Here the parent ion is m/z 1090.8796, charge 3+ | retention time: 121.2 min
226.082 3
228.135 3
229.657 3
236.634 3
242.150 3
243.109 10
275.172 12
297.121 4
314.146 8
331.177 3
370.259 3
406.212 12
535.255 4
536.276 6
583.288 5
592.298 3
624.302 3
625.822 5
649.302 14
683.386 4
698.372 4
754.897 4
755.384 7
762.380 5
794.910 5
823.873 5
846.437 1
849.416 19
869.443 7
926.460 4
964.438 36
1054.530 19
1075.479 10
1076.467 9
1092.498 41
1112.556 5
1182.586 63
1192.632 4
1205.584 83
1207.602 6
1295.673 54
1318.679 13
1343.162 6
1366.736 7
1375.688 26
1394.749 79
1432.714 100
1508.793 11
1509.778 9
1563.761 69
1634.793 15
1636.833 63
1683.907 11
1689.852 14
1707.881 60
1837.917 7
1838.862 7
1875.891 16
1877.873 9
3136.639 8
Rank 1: AIDQVRADGQQLVNQAMGGILQDSINEMGAK - 0.99
Chemical formula: C135H228N42O48S2; Precursor mass error: +1.1 ppm; Bond coverage: 22 of 30; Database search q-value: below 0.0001; Observed mass: 3269.617 Da
Assigned peaks:
226.082 3 none
228.135 3 int(QV)
229.657 3 none
236.634 3 none
242.150 3 int(QL)
243.109 10 int(NQ)
275.172 12 y3
297.121 4 none
314.146 8 int(GQQ)
331.177 3 none
370.259 3 none
406.212 12 y4
535.255 4 y5
536.276 6 none
583.288 5 b11-17(2+)
592.298 3 none
624.302 3 none
625.822 5 none
649.302 14 y6
683.386 4 b6
698.372 4 none
754.897 4 b14(2+)
755.384 7 none
762.380 5 y7
794.910 5 none
823.873 5 none
846.437 1 none
849.416 19 y8
869.443 7 b8
926.460 4 b9
964.438 36 y9
1054.530 19 b10
1075.479 10 y10-17
1076.467 9 none
1092.498 41 y10
1112.556 5 none
1182.586 63 b11
1192.632 4 none
1205.584 83 y11
1207.602 6 none
1295.673 54 b12
1318.679 13 y12
1343.162 6 none
1366.736 7 none
1375.688 26 y13
1394.749 79 b13
1432.714 100 y14
1508.793 11 b14
1509.778 9 none
1563.761 69 y15
1634.793 15 y16
1636.833 63 b15
1683.907 11 none
1689.852 14 b16-18
1707.881 60 b16
1837.917 7 none
1838.862 7 none
1875.891 16 none
1877.873 9 none
3136.639 8 none

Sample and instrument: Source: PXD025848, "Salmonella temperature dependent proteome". Organism of origin: Salmonella enterica subsp. enterica serovar Typhimurium str. 14028S. The study examines how Salmonella Typhimurium adapts its proteome to growth outside the host, combining nutrient-rich (LB) or minimal (PCN) medium with growth temperatures from 8 °C to 37 °C. Whole-cell lysates of wild-type cultures at late-log phase were analysed by label-free quantification, with three biological replicates per condition. Each lower temperature was compared with 37 °C in the same medium. Recorded for this sample: strain: 14028s (NCTC 12023); genotype: wild type; material: whole cell lysate; treatment: growth temperature 20 °C; medium: LB medium. Peptides were produced with trypsin as the protease. Tandem mass spectra were obtained on Q Exactive.